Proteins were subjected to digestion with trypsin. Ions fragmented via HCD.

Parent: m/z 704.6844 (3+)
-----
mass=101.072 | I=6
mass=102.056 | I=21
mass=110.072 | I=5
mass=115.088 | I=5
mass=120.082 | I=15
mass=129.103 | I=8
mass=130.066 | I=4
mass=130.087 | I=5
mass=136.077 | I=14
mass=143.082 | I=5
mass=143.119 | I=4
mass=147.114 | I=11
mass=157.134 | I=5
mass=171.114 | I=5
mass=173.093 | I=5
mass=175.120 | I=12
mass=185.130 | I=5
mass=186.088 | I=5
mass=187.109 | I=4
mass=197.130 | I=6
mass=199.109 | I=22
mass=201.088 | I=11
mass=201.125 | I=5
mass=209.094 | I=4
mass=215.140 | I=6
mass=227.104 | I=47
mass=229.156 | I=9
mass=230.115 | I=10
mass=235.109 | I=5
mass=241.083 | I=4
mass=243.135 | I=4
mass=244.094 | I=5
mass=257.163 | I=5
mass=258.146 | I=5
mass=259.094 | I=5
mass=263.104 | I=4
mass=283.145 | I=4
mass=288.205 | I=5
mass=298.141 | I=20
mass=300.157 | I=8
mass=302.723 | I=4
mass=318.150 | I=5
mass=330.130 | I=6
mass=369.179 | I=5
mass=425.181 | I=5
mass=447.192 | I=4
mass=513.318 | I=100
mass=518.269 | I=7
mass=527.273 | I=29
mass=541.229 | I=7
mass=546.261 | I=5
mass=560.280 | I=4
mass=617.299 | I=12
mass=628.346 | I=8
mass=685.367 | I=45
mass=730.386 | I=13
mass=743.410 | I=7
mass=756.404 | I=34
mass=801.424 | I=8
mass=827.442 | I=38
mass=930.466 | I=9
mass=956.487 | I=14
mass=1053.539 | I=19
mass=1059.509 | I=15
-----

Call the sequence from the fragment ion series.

Precursor m/z 704.6844 at 3+ works out to 2111.031 Da neutral mass.

The y series is read from the C-terminus and starts from water plus a proton (19.018):
y1 175.120: +156.102 = R
y2 288.205: +113.085 = L/I
y4 513.318: +225.113 = a mass that would fit P + Q
y5 628.346: +115.028 = D
y6 685.367: +57.021 = G
y7 756.404: +71.037 = A
y8 827.442: +71.038 = A
y9 956.487: +129.045 = E
y10 1053.539: +97.052 = P
Delta mass, final y ion to intact peptide (MH+): 1058.50 = unidentified residues

b ladder as read from the N-terminus, with a proton (1.007) as the base:
b2 185.130: +184.123 = a mass that would fit A + L/I
b3 300.157: +115.027 = D
b5 560.280: +260.123 = a mass that would fit L/I + M(+15.99), or P + Y
b6 617.299: +57.019 = G
b7 730.386: +113.087 = L/I
b8 801.424: +71.038 = A
b9 930.466: +129.042 = E
b10 1059.509: +129.043 = E

Partial sequence: {184.123}D{260.123}GLAEEPEAAGD{225.113}LR. L is written for L/I.

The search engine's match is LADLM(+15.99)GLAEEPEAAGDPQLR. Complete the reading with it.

184.123: LA, 184.121 by calculation
260.123: LM(+15.99), 260.119 by calculation
225.113: PQ, 225.111 by calculation
Whole peptide: calculated 2111.020 Da, measured 2111.031.

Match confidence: 99%
Peaks accounted for: 101.072 (imm Q), 102.056 (imm E), 115.088 (int(AA-28)), 143.082 (int(AA)), 143.119 (int(GL-28)), 157.134 (a2), 171.114 (int(GL)), 173.093 (int(AE-28)), 175.120 (y1), 185.130 (b2), 199.109 (int(EP-28)), 201.088 (int(AE)), 209.094 (int(EP-18)), 227.104 (int(EP)), 241.083 (int(EE-18)), 244.094 (int(AGD)), 257.163 (y4^2), 259.094 (int(EE)), 288.205 (y2), 298.141 (int(PEA)), 300.157 (b3), 318.150 (int(LM(+15.99)G)), 330.130 (int(AEE)), 369.179 (int(PEAA)), 447.192 (int(ADLM(+15.99))), 513.318 (y4), 518.269 (y10-18^2), 527.273 (y10^2), 541.229 (int(PEAAGD)), 560.280 (b5), 617.299 (b6), 628.346 (y5), 685.367 (y6), 730.386 (b7), 756.404 (y7), 801.424 (b8), 827.442 (y8), 930.466 (b9), 956.487 (y9), 1053.539 (y10), 1059.509 (b10)